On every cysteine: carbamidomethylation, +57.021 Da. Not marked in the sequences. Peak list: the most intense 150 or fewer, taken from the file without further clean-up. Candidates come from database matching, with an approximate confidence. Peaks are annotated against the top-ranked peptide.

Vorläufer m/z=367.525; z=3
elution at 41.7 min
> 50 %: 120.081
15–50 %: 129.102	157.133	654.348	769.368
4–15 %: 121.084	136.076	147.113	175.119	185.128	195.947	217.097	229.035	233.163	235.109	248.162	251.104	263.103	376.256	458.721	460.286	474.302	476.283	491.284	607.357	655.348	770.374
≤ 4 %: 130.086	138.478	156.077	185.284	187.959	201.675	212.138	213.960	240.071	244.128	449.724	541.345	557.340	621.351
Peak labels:
120.081	Imm-F
121.084	Imm-F M+1
129.102	y(1)-18
130.086	y(1)-17
136.076	Imm-Y
147.113	y(1)
157.133	a(2)
185.128	b(2)
235.109	int. FD-28
244.128	int. DK
248.162	y(2)
263.103	int. FD
376.256	y(3)
449.724	y(7)-18^2
458.721	y(7)^2
491.284	y(4)
654.348	y(5)
655.348	y(5) M+1
769.368	y(6)
770.374	y(6) M+1
Proposed sequence: ALFDYDKTK
Posterior probability: 99%
Chemical formula: C51H77N11O16 | Monoisotopic mass: 1099.5550 Da | Share of listed intensity explained: 77% | Bond coverage: 7 of 8 | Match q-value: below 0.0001 | Measured neutral mass: 1099.553 Da

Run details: Organism(s): Homo sapiens. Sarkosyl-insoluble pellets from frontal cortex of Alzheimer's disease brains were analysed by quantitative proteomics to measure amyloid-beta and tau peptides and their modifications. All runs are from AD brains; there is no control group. Sample details: material: frontal cortex; clinical group: Alzheimer's disease. The sample was digested using trypsin. Instrument used: Orbitrap Eclipse. Fragmentation used: HCD.